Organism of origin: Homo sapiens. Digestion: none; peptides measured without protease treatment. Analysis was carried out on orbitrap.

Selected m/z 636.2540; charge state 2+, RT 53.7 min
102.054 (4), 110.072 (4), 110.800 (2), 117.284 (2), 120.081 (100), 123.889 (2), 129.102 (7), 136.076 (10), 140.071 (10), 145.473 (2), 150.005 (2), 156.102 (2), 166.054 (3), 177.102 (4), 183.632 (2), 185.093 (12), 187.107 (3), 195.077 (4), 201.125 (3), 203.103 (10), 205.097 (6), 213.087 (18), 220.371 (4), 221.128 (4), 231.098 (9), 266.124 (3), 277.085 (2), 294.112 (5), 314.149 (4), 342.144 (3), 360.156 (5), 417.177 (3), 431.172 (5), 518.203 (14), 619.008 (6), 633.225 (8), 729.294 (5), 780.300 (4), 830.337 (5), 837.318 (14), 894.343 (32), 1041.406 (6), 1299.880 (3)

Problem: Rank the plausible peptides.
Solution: ETFGGFDSHQM[Oxidation]
How sure: 99%

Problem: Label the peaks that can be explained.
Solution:
mz,ion
102.05,a1
110.07,immonium H
120.08,immonium F
166.05,y1
177.10,internal FG-CO
203.10,a2
205.10,internal FG
213.09,b2-H2O
231.10,b2
266.12,internal HQ
277.09,y2-NH3
294.11,y2
360.16,b3-H2O
417.18,b4-H2O
431.17,y3
518.20,y4
633.23,y5
780.30,y6
837.32,y7
894.34,y8
1041.41,y9

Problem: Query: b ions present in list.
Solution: b2.

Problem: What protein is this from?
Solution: A-kinase anchor protein 13 (AKAP13, Q12802), residues 2466 to 2476.

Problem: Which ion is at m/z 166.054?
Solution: m/z: 166.054 | Ion: y1 | Description: the last residue (M), charge 1+